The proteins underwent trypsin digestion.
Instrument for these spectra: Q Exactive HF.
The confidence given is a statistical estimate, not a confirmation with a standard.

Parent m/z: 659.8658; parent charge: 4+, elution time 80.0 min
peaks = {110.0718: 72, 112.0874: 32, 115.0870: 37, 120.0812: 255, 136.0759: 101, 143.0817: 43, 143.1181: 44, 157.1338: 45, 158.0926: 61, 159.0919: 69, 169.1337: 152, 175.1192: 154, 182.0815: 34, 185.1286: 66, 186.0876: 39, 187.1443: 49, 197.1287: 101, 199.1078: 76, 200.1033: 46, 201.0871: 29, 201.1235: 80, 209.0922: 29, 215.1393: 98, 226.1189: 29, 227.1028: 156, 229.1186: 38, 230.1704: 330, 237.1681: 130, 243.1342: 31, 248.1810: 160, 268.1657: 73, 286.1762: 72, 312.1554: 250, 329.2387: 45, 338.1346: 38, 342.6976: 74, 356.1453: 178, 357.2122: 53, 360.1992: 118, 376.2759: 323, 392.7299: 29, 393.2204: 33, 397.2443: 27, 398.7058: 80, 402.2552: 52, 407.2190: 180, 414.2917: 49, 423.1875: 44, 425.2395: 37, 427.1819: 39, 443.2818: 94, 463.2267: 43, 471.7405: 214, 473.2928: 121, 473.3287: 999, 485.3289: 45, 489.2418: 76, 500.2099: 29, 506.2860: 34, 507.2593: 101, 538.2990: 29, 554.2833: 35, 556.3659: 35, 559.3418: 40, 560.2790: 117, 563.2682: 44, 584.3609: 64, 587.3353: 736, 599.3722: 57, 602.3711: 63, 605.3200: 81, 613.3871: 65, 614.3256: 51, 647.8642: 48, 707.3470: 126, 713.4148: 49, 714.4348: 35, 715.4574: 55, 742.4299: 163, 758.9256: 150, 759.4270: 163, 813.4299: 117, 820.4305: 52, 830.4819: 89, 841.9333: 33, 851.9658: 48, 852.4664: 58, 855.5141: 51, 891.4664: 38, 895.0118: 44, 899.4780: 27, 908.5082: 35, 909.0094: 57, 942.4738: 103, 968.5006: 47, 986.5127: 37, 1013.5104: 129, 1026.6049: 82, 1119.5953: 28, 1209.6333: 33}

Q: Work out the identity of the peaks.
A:
- 376.2759: y1
- 473.3287: y2
- 237.1681: y2++
- 602.3711: y3
- 715.4574: y4
- 830.4819: y5
- 1026.6049: y7
- 402.2552: b2
- 473.2928: b3
- 587.3353: b4
- 813.4299: b6
- 942.4738: b7
- 1013.5104: b8
- 584.3609: y3-H2O
- 1209.6333: b10-H2O
- 559.3418: a4
- 268.1657: internal ALT-H2O
- 286.1762: internal ALT
- 312.1554: internal PVD
- 338.1346: internal PEE-H2O
- 356.1453: internal PEE
- 357.2122: internal TLAA
- 425.2395: internal PVDL
- 427.1819: internal PEEA
- 554.2833: internal PVDLE
- 230.1704: cleaved tag

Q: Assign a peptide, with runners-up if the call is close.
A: [TMT6plex]-TAANPEEALTLAAQPVDLEPK[TMT6plex]
Posterior probability: 0.90
Lower-ranked matches: none found

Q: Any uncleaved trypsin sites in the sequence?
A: Missed sites: 0.

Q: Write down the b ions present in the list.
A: b2, b3, b4, b6, b7 and b8.

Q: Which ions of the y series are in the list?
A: y1, y2, y3, y4, y5 and y7.